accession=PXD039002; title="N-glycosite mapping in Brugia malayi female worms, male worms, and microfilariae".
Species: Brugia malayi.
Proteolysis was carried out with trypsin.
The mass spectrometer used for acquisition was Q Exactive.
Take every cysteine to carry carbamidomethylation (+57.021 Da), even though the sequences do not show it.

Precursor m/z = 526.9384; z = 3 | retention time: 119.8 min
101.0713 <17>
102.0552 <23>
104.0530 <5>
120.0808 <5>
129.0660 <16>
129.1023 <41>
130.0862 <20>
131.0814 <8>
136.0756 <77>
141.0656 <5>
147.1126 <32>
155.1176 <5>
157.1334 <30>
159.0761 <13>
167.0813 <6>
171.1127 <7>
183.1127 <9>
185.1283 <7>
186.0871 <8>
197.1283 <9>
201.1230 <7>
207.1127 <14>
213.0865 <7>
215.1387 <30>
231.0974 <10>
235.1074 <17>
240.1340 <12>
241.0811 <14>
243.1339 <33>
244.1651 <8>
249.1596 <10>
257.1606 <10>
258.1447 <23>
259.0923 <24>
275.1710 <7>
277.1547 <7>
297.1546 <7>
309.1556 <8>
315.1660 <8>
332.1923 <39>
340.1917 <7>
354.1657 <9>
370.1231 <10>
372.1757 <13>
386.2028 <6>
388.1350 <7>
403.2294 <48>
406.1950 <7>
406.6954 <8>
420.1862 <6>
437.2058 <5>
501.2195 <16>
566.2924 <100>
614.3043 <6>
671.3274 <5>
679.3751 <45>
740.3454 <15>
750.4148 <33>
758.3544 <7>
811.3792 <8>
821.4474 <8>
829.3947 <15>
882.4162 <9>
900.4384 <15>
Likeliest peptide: IEEELGSAAIYAGQK 99%
Precursor mass error: -0.2 ppm
Explained intensity: 90%
Bond coverage: 13 of 14
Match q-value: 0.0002
Order not shown by the fragments: I1-E2
Assignments:
566.2924  y5
136.0756  Imm-Y
403.2294  y4
679.3751  y6
129.1023  y1-H2O
332.1923  y3
243.1339  b2
750.4148  y7
147.1126  y1
157.1334  int(AI-CO)
215.1387  a2
259.0923  int(EE)
102.0552  Imm-E
258.1447  y2-NH3
130.0862  y1-NH3
235.1074  int(YA)
101.0713  Imm-Q
129.0660  int(AG)
501.2195  b4
829.3947  b8
900.4384  b9
740.3454  b7-H2O
207.1127  int(YA-CO)
241.0811  int(EE-H2O)
159.0761  int(SA)
372.1757  b3
249.1596  int(IY-CO)
231.0974  int(EE-CO)
370.1231  int(EEE-H2O)
257.1606  y2-H2O
882.4162  b9-H2O
354.1657  b3-H2O
131.0814  int(SA-CO)
821.4474  y8
315.1660  y3-NH3
186.0871  int(GQ)
811.3792  b8-H2O
277.1547  int(IY)
171.1127  int(LG)
388.1350  int(EEE)
758.3544  b7
340.1917  y6++
185.1283  int(AI)
275.1710  y2
386.2028  y4-NH3
420.1862  int(YAGQ)
614.3043  b5
671.3274  b6
141.0656  int(SA-H2O)